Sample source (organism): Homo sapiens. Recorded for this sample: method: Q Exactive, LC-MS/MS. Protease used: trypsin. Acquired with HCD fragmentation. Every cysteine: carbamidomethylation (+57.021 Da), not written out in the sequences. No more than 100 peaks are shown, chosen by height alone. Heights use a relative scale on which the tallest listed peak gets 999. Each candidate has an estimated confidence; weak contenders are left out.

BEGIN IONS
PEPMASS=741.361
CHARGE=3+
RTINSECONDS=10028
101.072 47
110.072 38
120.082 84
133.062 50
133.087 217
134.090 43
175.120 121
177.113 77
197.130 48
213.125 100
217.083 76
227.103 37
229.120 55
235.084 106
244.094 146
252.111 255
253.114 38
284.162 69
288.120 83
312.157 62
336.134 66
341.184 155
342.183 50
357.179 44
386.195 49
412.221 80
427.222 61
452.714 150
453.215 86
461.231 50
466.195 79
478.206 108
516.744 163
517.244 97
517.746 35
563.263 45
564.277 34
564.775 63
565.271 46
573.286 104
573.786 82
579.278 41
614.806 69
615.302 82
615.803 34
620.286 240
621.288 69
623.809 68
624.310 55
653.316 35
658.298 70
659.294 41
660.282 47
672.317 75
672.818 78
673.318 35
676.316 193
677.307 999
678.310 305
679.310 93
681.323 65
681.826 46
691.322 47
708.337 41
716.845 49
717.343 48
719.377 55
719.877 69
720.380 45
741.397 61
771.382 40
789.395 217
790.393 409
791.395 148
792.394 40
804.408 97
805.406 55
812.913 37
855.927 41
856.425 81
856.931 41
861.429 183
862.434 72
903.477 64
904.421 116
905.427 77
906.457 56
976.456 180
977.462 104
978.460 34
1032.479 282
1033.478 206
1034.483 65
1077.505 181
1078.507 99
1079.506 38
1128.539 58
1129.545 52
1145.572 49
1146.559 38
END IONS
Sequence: NHPEPTLDQLTDALGGN[+0.9840]LCR 99%
Modifications: deamidation on N17
Elemental formula: C92H148N28O34S
Cleavages seen: 13 of 19
Protein match: Aldehyde oxidase (AOX1, Q06278)
Position in protein: 131-150
Order not shown by the fragments: N1-H2, P3-E4, P5-L7, N17-C19
Peak assignments:
101.072: immonium Q
110.072: immonium H
175.120: y1
217.083: internal TD
227.103: internal PE
229.120: internal LD
235.084: b2-NH3
244.094: internal DQ
252.111: b2
253.114: b2 isotope
288.120: internal TDA
357.179: internal LDQ
386.195: b7-H2O++
427.222: internal PTLD
452.714: b8++
453.215: b8++ isotope
478.206: b4
516.744: b9++
517.244: b9++ isotope
517.746: b9++ 2nd isotope
563.263: y4
564.277: b10-H2O++
564.775: b10-NH3++
573.286: b10++
573.786: b10++ isotope
614.806: b11-H2O++
615.302: b11-NH3++
615.803: b11-NH3++ isotope
620.286: y5
621.288: y5 isotope
623.809: b11++
624.310: b11++ isotope
653.316: internal PEPTLD
658.298: b6-H2O
660.282: y6-NH3
672.317: b12-H2O++
672.818: b12-H2O++ isotope
673.318: b12-H2O++ 2nd isotope
677.307: y6
678.310: y6 isotope
679.310: y6 2nd isotope
681.323: b12++
681.826: b12++ isotope
716.845: b13++
717.343: b13++ isotope
771.382: b7-H2O
789.395: b7
790.393: y7
791.395: y7 isotope
792.394: y7 2nd isotope
861.429: y8
862.434: y8 isotope
904.421: b8
905.427: b8 isotope
976.456: y9
977.462: y9 isotope
978.460: y9 2nd isotope
1032.479: b9
1033.478: b9 isotope
1034.483: b9 2nd isotope
1077.505: y10
1078.507: y10 isotope
1079.506: y10 2nd isotope
1128.539: b10-NH3
1129.545: b10-NH3 isotope
1145.572: b10